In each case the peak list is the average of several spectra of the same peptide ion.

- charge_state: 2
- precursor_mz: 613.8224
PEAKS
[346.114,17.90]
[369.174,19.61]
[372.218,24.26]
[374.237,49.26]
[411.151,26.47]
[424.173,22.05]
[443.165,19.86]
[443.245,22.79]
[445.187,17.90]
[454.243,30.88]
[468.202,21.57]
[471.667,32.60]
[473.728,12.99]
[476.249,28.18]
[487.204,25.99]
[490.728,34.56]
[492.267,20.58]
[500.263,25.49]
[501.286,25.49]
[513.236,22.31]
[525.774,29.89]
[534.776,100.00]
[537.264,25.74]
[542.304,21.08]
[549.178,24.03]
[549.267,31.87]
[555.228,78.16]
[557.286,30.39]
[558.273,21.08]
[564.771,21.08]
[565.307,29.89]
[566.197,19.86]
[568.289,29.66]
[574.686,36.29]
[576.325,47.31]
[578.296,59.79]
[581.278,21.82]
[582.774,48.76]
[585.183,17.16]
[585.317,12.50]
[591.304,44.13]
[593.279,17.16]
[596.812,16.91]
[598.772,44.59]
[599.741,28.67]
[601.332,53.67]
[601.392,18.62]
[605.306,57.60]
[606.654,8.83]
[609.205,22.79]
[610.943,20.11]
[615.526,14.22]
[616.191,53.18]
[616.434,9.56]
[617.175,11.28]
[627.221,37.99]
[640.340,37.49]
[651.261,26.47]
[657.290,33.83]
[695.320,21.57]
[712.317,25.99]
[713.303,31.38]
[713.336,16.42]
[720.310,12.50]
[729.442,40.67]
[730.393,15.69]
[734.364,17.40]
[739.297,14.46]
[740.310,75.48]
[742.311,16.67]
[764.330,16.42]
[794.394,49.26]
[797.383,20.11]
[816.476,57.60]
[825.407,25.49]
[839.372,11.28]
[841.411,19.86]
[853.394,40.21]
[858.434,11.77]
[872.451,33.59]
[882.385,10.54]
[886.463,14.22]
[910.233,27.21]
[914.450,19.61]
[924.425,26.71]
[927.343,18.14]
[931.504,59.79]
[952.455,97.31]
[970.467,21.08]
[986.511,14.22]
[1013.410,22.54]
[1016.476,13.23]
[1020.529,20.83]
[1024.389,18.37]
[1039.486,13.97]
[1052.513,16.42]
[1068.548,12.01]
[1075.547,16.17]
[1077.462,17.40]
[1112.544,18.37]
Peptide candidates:
- ASHDSELLVQK (confidence 99%)
Modifications: none | Explained intensity: 31% | Bonds covered: 9 of 10
Labelled peaks: y9++ = 534.78 | b9 = 952.46 | b7 = 740.31 | y10++ = 578.30 | y8 = 931.50 | precursor-NH3++ = 605.31 | y7 = 816.48 | y3 = 374.24 | y6 = 729.44 | b8 = 853.39 | b6 = 627.22 | y9-H2O++ = 525.77 | b4 = 411.15 | a7 = 712.32 | a8 = 825.41 | int. SELL = 443.25 | b6-H2O = 609.21 | y8-NH3 = 914.45 | int. DSEL = 445.19 | y9 = 1068.55

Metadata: Species of origin: Zea mays. Ion dissociation was performed by CID.